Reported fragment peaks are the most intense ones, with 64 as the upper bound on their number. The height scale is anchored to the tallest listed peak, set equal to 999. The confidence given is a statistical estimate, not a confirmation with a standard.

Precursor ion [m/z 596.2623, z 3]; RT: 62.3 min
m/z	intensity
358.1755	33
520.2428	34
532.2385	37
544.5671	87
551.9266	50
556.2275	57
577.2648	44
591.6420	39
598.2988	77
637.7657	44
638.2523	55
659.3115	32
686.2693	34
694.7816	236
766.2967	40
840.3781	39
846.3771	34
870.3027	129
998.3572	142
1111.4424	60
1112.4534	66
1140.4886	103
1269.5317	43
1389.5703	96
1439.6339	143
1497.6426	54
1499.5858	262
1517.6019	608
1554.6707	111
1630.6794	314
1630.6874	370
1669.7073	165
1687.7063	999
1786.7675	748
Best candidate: VGLENYLQSHMHEDD [almost certain, 99%]
Modified residues: none
Error: +1.3 ppm
Bond coverage: 8 of 14
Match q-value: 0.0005
Measured neutral mass: 1785.765 Da
Stretches of unproven order: S9-D15
Fragment annotation:
y14	1687.7063
precursor	1786.7675
y12	1517.6019
y13	1630.6794
y12-H2O	1499.5858
y11++	694.7816
y14-H2O	1669.7073
y8	998.3572
y7	870.3027
y9 13C	1112.4534
y9	1111.4424
y9++	556.2275
y10++	637.7657
LENY internal	520.2428
y11-NH3++	686.2693
b6-NH3	659.3115

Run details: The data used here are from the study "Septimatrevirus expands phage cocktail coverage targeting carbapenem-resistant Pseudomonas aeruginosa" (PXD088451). Digest: trypsin. Acquired on timsTOF HT.